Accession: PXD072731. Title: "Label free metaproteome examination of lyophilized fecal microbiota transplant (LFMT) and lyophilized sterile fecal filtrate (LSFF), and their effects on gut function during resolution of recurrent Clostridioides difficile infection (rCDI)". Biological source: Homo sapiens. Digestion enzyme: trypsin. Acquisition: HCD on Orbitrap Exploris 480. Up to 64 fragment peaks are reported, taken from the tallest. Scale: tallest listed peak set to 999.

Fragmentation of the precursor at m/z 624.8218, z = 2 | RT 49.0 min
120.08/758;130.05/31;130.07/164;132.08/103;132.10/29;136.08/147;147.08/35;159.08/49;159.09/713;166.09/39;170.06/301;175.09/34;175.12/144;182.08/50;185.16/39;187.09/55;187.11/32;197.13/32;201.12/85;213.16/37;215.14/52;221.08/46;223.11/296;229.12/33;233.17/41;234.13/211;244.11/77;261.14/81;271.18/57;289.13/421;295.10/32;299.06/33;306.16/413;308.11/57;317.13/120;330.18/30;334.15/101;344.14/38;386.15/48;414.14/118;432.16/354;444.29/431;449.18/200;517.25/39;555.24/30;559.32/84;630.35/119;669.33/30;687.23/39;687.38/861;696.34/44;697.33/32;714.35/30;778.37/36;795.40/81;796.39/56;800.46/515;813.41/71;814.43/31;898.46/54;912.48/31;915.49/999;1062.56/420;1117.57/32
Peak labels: 175.12 -> y(1)+ | 444.29 -> y(4)+ | 559.32 -> y(5)+ | 630.35 -> y(6)+ | 687.38 -> y(7)+ | 800.46 -> y(8)+ | 915.49 -> y(9)+ | 1062.56 -> y(10)+ | 334.15 -> b(2)+ | 449.18 -> b(3)+ | 271.18 -> y(2)-NH3+ | 898.46 -> y(9)-NH3+ | 306.16 -> a(2)+ | 185.16 -> VI-CO internal | 201.12 -> DI-CO internal | 213.16 -> VI internal | 229.12 -> DI internal | 120.08 -> Imm-F | 159.09 -> Imm-W
Suggested sequence: WFDIGADGVIR
ID confidence: 99%
PTMs: none | Formula: C58H85N15O16 | Calculated monoisotopic mass: 1247.6299 Da | Explained intensity: 62% | Protein match: Cadherin-related family member 2 (CDHR2, Q9BYE9) | Position in protein: 288-298 | Species: Homo sapiens